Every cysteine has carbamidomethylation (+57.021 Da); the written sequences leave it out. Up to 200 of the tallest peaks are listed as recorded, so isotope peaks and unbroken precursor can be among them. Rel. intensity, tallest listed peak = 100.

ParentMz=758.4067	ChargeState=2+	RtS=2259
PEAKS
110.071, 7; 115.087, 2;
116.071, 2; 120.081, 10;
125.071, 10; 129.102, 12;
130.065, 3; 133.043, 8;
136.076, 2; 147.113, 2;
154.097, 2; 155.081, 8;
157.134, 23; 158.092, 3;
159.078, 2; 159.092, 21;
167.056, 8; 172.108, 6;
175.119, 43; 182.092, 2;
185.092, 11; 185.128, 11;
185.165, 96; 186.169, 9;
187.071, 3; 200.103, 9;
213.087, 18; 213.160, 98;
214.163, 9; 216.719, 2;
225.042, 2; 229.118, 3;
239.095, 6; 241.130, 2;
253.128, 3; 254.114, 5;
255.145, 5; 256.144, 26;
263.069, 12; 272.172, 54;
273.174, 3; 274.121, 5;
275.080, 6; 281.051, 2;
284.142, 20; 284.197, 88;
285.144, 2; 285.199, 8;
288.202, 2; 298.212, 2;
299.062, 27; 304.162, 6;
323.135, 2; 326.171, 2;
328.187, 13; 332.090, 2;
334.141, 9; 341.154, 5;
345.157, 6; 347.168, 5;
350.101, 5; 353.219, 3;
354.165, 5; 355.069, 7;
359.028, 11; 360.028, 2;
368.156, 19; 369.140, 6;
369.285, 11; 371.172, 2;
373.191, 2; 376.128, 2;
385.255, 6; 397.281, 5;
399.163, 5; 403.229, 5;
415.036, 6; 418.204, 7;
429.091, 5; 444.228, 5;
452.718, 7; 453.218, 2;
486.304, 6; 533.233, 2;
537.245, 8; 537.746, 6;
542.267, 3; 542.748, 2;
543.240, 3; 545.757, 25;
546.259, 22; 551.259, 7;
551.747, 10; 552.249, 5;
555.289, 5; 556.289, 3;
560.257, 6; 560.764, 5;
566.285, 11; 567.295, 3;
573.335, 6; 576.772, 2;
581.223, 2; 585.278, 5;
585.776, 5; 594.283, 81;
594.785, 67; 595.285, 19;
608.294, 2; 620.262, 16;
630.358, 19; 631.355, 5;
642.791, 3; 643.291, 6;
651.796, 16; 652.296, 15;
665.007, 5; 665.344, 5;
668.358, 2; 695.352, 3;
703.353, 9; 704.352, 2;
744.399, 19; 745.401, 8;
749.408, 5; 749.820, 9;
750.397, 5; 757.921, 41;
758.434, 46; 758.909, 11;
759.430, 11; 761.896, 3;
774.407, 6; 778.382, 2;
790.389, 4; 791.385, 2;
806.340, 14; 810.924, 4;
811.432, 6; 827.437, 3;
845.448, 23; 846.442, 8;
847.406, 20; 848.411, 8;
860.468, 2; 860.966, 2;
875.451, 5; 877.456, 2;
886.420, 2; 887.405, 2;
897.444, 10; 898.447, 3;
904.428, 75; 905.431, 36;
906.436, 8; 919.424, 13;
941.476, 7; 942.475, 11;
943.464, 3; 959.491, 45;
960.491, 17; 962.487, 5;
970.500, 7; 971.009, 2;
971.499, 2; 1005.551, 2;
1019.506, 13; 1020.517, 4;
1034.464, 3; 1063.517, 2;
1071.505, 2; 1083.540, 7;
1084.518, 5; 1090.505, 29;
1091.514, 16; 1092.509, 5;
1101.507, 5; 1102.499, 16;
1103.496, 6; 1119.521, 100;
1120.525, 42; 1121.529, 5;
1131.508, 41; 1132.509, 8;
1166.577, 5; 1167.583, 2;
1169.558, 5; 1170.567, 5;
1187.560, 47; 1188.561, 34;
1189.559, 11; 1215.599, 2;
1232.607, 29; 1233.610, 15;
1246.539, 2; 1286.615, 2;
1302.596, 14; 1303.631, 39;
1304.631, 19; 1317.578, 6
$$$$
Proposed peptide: VLAICNTNGSTIPR (good)
Modified residues: only the fixed ones
Precursor mass error: +7.5 ppm
Explained intensity: 40%
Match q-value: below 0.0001
Peak identities:
133.043	C(cam) immonium
157.134	int. LA-CO
158.092	y1-NH3
175.119	y1
185.128	int. LA
185.165	a2
186.169	a2+i
213.160	b2
214.163	b2+i
255.145	y2-NH3
272.172	y2
273.174	y2+i
274.121	int. IC
275.080	int. CN
284.197	b3
285.199	b3+i
298.212	int. LAI
345.157	int. AIC
369.285	a4
376.128	int. CNT
385.255	y3
397.281	b4
486.304	y4
551.259	y10-H2O^2
551.747	y10-NH3^2
552.249	y10-NH3^2+i
573.335	y5
608.294	y11-NH3^2
630.358	y6
744.399	y7
745.401	y7+i
827.437	y8-H2O
845.448	y8
941.476	y9-H2O
943.464	b9
959.491	y9
960.491	y9+i
1101.507	y10-H2O
1102.499	y10-NH3
1103.496	y10-NH3+i
1119.521	y10
1120.525	y10+i
1121.529	y10+2i
1232.607	y11
1233.610	y11+i
1286.615	y12-NH3
1303.631	y12
1304.631	y12+i
Further peaks fit a co-eluting peptide: VIDPWGGSHYVER/2 at m/z 757.88, with y2 304.162, b3 328.187, y3 403.229, y5 703.353, y6 790.389, y7 847.406, y8 904.428, y9 1090.505, y10 1187.560

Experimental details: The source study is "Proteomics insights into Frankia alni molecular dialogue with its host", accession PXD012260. The biological source of the sample is Frankia alni ACN14a. Experimental condition: strain: ACN14a. The peptides come from proteins digested with trypsin. Measured on Q Exactive.